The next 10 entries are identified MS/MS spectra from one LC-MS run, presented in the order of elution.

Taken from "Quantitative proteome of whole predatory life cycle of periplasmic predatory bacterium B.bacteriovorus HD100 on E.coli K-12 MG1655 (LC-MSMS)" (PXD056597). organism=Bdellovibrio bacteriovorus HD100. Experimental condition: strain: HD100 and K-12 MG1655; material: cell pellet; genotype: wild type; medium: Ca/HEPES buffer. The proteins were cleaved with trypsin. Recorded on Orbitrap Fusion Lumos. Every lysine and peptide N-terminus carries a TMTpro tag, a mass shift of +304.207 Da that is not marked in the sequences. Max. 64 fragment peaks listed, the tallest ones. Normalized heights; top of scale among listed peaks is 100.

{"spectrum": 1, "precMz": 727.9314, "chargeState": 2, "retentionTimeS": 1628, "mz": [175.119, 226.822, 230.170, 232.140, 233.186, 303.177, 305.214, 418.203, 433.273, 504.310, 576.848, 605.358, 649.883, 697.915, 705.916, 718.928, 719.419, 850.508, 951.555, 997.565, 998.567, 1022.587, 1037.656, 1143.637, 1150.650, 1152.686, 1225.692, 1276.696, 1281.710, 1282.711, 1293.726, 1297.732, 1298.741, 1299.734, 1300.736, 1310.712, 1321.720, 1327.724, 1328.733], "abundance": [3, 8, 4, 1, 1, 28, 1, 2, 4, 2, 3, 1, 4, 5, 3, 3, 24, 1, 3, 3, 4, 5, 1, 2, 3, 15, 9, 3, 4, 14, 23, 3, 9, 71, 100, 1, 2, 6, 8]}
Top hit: QATKDAGR
Confidence: 99%
Runners-up: none
Modifications: only the fixed ones | Calculated mass: 1453.8498 Da | Mass error: -1.1 ppm | Cleavages seen: 7 of 7 | Protein's organism: Bdellovibrio bacteriovorus | Residues whose order the peaks leave open: none
Ions assigned: 175.119: y1 +R, 232.140: y2 +G, 303.177: y3 +A, 418.203: y4 +D, 850.508: y5 +K, 951.555: y6 +T, 1022.587: y7 +A, 433.273: b1 +Q, 504.310: b2 +A, 605.358: b3 +T, 1037.656: b4 +K, 1152.686: b5 +D, 576.848: b5(2+), 718.928: parent-H2O(2+), 719.419: parent-NH3(2+), 305.214: intact tag

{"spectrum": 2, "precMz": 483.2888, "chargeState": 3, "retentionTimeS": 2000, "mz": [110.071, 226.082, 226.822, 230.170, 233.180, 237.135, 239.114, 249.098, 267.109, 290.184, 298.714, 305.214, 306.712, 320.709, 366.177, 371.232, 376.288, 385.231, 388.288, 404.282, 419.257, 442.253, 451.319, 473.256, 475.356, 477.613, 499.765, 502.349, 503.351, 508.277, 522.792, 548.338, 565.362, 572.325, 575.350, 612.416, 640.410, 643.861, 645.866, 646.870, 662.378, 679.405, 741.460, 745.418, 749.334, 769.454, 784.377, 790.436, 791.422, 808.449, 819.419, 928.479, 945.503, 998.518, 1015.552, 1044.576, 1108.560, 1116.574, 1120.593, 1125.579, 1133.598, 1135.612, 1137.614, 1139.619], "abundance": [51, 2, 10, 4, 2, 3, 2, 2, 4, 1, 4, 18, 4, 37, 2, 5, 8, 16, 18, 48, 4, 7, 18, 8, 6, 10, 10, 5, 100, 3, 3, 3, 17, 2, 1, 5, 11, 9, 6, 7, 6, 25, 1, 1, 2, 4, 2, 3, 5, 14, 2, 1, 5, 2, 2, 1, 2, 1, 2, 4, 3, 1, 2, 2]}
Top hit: VVHENNK
Confidence: 99%
Runners-up: none
Modifications: only the fixed ones | Calculated mass: 1446.8440 Da | Mass error: +0.4 ppm | Cleavages seen: 6 of 6 | Protein's organism: Bdellovibrio bacteriovorus | Residues whose order the peaks leave open: none
Ions assigned: 451.319: y1 +K, 565.362: y2 +N, 679.405: y3 +N, 808.449: y4 +E, 945.503: y5 +H, 473.256: y5(2+), 1044.576: y6 +V, 522.792: y6(2+), 404.282: b1 +V, 503.351: b2 +V, 640.410: b3 +H, 320.709: b3(2+), 769.454: b4 +E, 385.231: b4(2+), 442.253: b5(2+) +N, 548.338: y2-NH3, 662.378: y3-NH3, 790.436: y4-H2O, 791.422: y4-NH3, 928.479: y5-NH3, 376.288: a1, 475.356: a2, 612.416: a3, 741.460: a4, 477.613: parent-NH3(3+), 237.135: internal VH, 239.114: internal HE-CO, 249.098: internal HE-H2O, 267.109: internal HE, 366.177: internal VHE, 110.071: imm. H, 305.214: intact tag

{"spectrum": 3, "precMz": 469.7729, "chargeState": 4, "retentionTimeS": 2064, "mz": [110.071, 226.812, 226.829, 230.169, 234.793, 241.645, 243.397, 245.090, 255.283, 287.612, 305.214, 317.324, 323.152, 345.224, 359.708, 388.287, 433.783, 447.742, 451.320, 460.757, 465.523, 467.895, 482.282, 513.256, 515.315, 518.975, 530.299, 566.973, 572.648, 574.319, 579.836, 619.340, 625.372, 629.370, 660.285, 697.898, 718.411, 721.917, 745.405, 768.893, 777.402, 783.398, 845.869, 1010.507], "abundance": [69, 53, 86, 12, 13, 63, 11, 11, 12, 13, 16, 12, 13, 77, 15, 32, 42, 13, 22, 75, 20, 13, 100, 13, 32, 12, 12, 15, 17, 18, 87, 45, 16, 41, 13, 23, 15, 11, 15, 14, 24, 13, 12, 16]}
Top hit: EKYEVHHGIR
Confidence: 99%
Runners-up: none
Modifications: only the fixed ones | Calculated mass: 1875.0612 Da | Mass error: +0.7 ppm | Cleavages seen: 8 of 9 | Protein's organism: Bdellovibrio bacteriovorus | Residues whose order the peaks leave open: I9-R10
Ions assigned: 345.224: y3 +GIR, 482.282: y4 +H, 241.645: y4(2+), 619.340: y5 +H, 718.411: y6 +V, 359.708: y6(2+), 1010.507: y8 +YE, 721.917: y9(2+) +K, 433.783: b2(2+) +EK, 515.315: b3(2+) +Y, 579.836: b4(2+) +E, 629.370: b5(2+) +V, 697.898: b6(2+) +H, 530.299: b8(3+) +HG, 110.071: imm. H, 305.214: intact tag

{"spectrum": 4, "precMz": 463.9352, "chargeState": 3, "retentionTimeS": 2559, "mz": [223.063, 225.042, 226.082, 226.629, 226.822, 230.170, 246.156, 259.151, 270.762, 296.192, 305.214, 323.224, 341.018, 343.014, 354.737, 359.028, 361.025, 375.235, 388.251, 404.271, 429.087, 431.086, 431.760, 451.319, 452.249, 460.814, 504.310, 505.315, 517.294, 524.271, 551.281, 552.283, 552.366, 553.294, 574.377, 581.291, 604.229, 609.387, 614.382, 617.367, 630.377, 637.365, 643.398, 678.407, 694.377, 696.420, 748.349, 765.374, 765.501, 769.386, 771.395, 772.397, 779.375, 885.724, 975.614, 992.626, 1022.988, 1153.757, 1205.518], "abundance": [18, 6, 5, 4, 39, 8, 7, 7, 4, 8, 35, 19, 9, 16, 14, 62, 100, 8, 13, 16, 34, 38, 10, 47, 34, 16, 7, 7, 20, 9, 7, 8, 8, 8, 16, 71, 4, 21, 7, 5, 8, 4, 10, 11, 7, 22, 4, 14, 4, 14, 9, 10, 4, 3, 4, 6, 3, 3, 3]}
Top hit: M(+15.99)ELSGTK
Confidence: 99%
Runners-up: none
Modifications: oxidation on M1 | Calculated mass: 1388.7830 Da | Mass error: +0.5 ppm | Cleavages seen: 6 of 6 | Protein's organism: Bdellovibrio bacteriovorus | Residues whose order the peaks leave open: none
Ions assigned: 451.319: y1 +K, 552.366: y2 +T, 609.387: y3 +G, 696.420: y4 +S, 452.249: b1 +M(+15.99), 581.291: b2 +E, 694.377: b3 +L, 296.192: y3-H2O(2+), 678.407: y4-H2O, 517.294: b2-CH4SO, 630.377: b3-CH4SO, 553.294: a2, 305.214: intact tag

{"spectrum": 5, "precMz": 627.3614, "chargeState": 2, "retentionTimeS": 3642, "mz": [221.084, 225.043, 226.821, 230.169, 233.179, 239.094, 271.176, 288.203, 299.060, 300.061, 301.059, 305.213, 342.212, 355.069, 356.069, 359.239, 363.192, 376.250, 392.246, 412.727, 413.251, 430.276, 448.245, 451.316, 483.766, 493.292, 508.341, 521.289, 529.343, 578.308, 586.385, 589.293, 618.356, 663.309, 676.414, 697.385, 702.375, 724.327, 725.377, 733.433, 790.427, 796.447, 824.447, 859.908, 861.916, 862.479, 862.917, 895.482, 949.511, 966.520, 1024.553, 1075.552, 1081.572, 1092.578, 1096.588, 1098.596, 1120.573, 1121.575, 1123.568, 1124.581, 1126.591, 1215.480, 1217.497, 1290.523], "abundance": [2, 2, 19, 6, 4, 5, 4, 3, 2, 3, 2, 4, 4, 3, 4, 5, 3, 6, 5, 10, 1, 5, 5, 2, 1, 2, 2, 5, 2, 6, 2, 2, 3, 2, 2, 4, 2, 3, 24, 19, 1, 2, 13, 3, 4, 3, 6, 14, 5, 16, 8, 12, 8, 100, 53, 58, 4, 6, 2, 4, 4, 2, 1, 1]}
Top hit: SEGFVAAIR
Confidence: 99%
Runners-up: none
Modifications: only the fixed ones | Calculated mass: 1252.7100 Da | Mass error: -1.4 ppm | Cleavages seen: 7 of 8 | Protein's organism: Bdellovibrio bacteriovorus | Residues whose order the peaks leave open: I8-R9
Ions assigned: 288.203: y2 +IR, 359.239: y3 +A, 430.276: y4 +A, 529.343: y5 +V, 676.414: y6 +F, 733.433: y7 +G, 862.479: y8 +E, 392.246: b1 +S, 521.289: b2 +E, 578.308: b3 +G, 725.377: b4 +F, 824.447: b5 +V, 895.482: b6 +A, 966.520: b7 +A, 271.176: y2-NH3, 342.212: y3-NH3, 413.251: y4-NH3, 493.292: a2, 697.385: a4, 796.447: a5, 618.356: parent-H2O(2+), 305.213: intact tag

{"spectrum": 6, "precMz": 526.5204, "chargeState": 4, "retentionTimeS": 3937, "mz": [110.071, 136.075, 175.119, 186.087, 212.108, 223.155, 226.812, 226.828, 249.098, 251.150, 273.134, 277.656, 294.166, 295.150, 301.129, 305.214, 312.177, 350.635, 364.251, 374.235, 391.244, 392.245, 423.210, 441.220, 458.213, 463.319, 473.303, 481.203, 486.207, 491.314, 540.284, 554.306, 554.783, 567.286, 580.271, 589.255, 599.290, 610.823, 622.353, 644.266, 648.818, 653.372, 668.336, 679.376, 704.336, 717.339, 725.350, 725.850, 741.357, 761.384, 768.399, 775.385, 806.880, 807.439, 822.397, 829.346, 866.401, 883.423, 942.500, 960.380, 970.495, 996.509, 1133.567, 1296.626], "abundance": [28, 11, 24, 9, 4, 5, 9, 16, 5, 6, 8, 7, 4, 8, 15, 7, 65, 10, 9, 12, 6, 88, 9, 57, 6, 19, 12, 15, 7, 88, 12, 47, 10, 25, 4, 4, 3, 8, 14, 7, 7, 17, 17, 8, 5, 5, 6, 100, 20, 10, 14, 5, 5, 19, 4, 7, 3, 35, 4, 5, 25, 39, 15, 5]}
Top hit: SVMGQYHLDDVLEHR
Confidence: 99%
Runners-up: none
Modifications: only the fixed ones | Calculated mass: 2102.0540 Da | Mass error: -0.7 ppm | Cleavages seen: 14 of 14 | Protein's organism: Bdellovibrio bacteriovorus | Residues whose order the peaks leave open: none
Ions assigned: 175.119: y1 +R, 312.177: y2 +H, 441.220: y3 +E, 554.306: y4 +L, 277.656: y4(2+), 653.372: y5 +V, 768.399: y6 +D, 883.423: y7 +D, 295.150: y7(3+), 996.509: y8 +L, 1133.567: y9 +H, 567.286: y9(2+), 1296.626: y10 +Y, 648.818: y10(2+), 741.357: y12(2+) +GQ, 806.880: y13(2+) +M, 392.245: b1 +S, 491.314: b2 +V, 622.353: b3 +M, 679.376: b4 +G, 807.439: b5 +Q, 970.495: b6 +Y, 610.823: b8(2+) +HL, 668.336: b9(2+) +D, 725.850: b10(2+) +D, 775.385: b11(2+) +V, 294.166: y2-H2O, 423.210: y3-H2O, 212.108: y3-H2O(2+), 866.401: y7-NH3, 704.336: y11-NH3(2+), 473.303: b2-H2O, 717.339: b10-NH3(2+), 364.251: a1, 463.319: a2, 942.500: a6, 186.087: internal GQ, 223.155: internal HL-CO, 251.150: internal HL, 273.134: internal YH-CO, 301.129: internal YH, 481.203: internal HLDD, 486.207: internal GQYH, 110.071: imm. H, 136.075: imm. Y, 305.214: intact tag

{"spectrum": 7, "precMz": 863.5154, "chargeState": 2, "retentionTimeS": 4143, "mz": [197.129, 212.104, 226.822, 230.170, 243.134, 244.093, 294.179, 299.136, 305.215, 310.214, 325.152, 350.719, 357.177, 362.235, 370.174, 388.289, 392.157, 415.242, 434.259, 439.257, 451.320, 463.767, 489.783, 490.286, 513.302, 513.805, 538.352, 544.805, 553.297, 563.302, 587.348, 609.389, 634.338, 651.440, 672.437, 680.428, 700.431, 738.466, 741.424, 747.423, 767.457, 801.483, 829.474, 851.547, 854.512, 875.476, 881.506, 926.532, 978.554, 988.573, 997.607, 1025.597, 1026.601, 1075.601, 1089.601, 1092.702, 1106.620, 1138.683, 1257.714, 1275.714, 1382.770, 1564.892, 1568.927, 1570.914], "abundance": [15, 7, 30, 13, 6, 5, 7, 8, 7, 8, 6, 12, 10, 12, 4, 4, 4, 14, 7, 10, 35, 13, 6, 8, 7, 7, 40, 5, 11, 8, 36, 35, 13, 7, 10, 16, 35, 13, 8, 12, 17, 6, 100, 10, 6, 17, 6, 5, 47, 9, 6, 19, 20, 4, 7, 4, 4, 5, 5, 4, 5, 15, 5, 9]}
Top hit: EEALQLSSIK
Confidence: 95%
Runners-up: none
Modifications: only the fixed ones | Calculated mass: 1725.0169 Da | Mass error: -0.4 ppm | Cleavages seen: 8 of 9 | Protein's organism: Bdellovibrio bacteriovorus | Residues whose order the peaks leave open: S8-I9
Ions assigned: 451.320: y1 +K, 651.440: y3 +SI, 738.466: y4 +S, 851.547: y5 +L, 1092.702: y7 +LQ, 434.259: b1 +E, 563.302: b2 +E, 634.338: b3 +A, 747.423: b4 +L, 875.476: b5 +Q, 988.573: b6 +L, 1075.601: b7 +S, 1275.714: b9 +SI, 1257.714: b9-H2O, 854.512: parent-H2O(2+), 305.215: intact tag
Likely co-fragmented peptide: GPQIEPVLENVQPNSAASK, 3+, precursor 862.82. Ions: 538.352: y2, 587.348: b3, 609.389: y3, 680.428: y4, 700.431: b4, 767.457: y5, 829.474: b5, 881.506: y6, 926.532: b6, 978.554: y7, 1025.597: b7, 1106.620: y8, 1138.683: b8

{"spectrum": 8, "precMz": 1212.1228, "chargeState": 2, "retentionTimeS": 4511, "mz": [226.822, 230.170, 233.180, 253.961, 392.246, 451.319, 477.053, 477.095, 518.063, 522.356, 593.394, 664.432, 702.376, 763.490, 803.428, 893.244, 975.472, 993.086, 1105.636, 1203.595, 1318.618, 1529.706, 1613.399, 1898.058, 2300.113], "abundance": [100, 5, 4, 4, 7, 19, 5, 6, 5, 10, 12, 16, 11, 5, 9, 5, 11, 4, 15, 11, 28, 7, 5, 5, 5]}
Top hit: SFYTGDLDDPNMVAAAK
Confidence: 99%
Runners-up: none
Modifications: only the fixed ones | Calculated mass: 2422.2336 Da | Mass error: -1.0 ppm | Cleavages seen: 12 of 16 | Protein's organism: Bdellovibrio bacteriovorus | Residues whose order the peaks leave open: F2-Y3, G5-D6, L7-D8, P10-N11
Ions assigned: 451.319: y1 +K, 522.356: y2 +A, 593.394: y3 +A, 664.432: y4 +A, 763.490: y5 +V, 1105.636: y8 +PNM, 392.246: b1 +S, 702.376: b3 +FY, 803.428: b4 +T, 975.472: b6 +GD, 1203.595: b8 +LD, 1318.618: b9 +D, 1529.706: b11 +PN

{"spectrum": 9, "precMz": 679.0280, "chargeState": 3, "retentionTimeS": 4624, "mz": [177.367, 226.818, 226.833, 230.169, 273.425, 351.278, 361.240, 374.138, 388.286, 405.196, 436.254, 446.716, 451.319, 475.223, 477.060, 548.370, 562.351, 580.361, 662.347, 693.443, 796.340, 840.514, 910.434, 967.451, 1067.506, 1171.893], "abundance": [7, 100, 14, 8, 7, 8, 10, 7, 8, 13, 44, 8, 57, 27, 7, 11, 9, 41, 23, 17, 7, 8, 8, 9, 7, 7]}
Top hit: MPEM(+15.99)TGVEFLEK
Confidence: 99%
Runners-up: none
Modifications: oxidation on M4 | Calculated mass: 2034.0663 Da | Mass error: -2.0 ppm | Cleavages seen: 8 of 11 | Protein's organism: Bdellovibrio bacteriovorus | Residues whose order the peaks leave open: P2-E3, M4-T5, V7-E8
Ions assigned: 451.319: y1 +K, 580.361: y2 +E, 693.443: y3 +L, 840.514: y4 +F, 436.254: b1 +M, 662.347: b3 +PE, 910.434: b5 +M(+15.99)T, 967.451: b6 +G, 562.351: y2-H2O, 374.138: internal PEM(+15.99)

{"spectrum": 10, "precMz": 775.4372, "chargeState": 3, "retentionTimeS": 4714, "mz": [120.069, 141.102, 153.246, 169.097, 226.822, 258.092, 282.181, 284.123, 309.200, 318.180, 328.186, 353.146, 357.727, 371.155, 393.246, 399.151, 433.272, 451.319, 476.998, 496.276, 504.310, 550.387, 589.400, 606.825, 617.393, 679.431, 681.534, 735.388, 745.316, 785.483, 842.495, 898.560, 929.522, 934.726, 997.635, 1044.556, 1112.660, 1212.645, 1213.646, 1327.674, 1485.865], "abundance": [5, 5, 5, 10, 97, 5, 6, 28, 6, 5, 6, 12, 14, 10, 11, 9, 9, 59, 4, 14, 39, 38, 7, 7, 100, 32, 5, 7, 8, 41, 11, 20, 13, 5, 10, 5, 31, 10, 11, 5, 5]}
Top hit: QALPAIVDPADSYEVK
Confidence: 99%
Runners-up: none
Modifications: only the fixed ones | Calculated mass: 2323.2921 Da | Mass error: -1.0 ppm | Cleavages seen: 13 of 15 | Protein's organism: Bdellovibrio bacteriovorus | Residues whose order the peaks leave open: P4-A5, P9-A10
Ions assigned: 451.319: y1 +K, 550.387: y2 +V, 679.431: y3 +E, 842.495: y4 +Y, 929.522: y5 +S, 1044.556: y6 +D, 1212.645: y8 +PA, 606.825: y8(2+), 1327.674: y9 +D, 433.272: b1 +Q, 504.310: b2 +A, 617.393: b3 +L, 785.483: b5 +PA, 898.560: b6 +I, 997.635: b7 +V, 1112.660: b8 +D, 589.400: a3, 141.102: internal PA-CO, 169.097: internal PA, 282.181: internal ALP, 284.123: internal DPA, 328.186: internal IVD, 371.155: internal PADS, 399.151: internal DPAD, 496.276: internal PAIVD, 1213.646: y8 M+1